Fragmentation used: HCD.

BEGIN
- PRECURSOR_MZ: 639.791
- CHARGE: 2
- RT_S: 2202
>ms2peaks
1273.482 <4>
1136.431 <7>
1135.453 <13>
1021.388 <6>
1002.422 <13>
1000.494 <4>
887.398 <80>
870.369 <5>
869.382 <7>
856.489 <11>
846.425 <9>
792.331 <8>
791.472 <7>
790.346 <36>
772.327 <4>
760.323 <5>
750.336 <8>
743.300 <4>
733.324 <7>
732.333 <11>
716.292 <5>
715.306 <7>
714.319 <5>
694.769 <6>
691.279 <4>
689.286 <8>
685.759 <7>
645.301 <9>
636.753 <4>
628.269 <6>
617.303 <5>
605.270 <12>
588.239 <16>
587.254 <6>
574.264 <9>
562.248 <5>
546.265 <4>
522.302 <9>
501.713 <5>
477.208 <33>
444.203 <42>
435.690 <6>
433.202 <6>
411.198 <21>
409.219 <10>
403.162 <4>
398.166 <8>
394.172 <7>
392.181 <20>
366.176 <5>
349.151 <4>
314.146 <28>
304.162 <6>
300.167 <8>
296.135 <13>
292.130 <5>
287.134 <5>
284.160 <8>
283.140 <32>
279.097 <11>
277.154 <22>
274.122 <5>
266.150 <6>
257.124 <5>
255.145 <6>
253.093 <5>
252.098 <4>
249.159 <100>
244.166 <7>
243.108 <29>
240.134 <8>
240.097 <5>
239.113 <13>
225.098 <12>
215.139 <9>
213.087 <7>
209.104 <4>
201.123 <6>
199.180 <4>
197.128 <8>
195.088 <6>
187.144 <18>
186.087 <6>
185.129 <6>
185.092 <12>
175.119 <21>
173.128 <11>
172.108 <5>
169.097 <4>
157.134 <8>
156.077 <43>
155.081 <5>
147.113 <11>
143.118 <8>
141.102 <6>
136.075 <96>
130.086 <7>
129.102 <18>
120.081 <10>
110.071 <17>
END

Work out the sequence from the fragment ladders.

Charge 2+ and m/z 639.791 put the neutral mass of the precursor at 1277.567 Da.

The y series is read from the C-terminus and starts from water plus a proton (19.018):
y1 156.077: +137.059 = H
y2 243.108: +87.031 = S
y3 314.146: +71.038 = A
y4 477.208: +163.062 = Y
y5 605.270: +128.062 = Q
y6 733.324: +128.054 = Q
y7 790.346: +57.022 = G
y8 887.398: +97.052 = P
y9 1002.422: +115.024 = D
Taking the last y ion from MH+ leaves 276.15 = a gap that fits L/I + Y (order open)

b fragments, read from the N-terminus, starting with one proton (1.007):
b2 277.154: +276.147 = a gap that fits L/I + Y (order open)
b3 392.181: +115.027 = D

Result: <276.147>DPGQQYASH, incomplete where a mass is shown.

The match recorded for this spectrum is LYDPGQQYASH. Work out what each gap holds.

Gap 276.147 -> LY (276.147)
Its calculated mass is 1277.568 Da, and the precursor gives 1277.567.

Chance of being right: 99%
Ions assigned:
y1 156.077
y2 243.108
y3 314.146
y4 477.208
y5 605.270
y6 733.324
y7 790.346
y8 887.398
y8^2+ 444.203
y9 1002.422
y9^2+ 501.713
b2 277.154
b3 392.181
y2-H2O 225.098
y3-H2O 296.135
y5-H2O 587.254
y5-NH3 588.239
y6-NH3 716.292
y8-H2O 869.382
y8-NH3 870.369
y8-NH3^2+ 435.690
a2 249.159
int(PG) 155.081
int(DP-CO) 185.092
int(GQ) 186.087
int(DP) 213.087
int(QQ) 257.124
int(YD) 279.097
int(PGQ) 283.140
int(QY) 292.130
int(DPGQ) 398.166
int(PGQQ) 411.198
int(PGQQY) 574.264
int(PGQQYA) 645.301
H immonium 110.071
Y immonium 136.075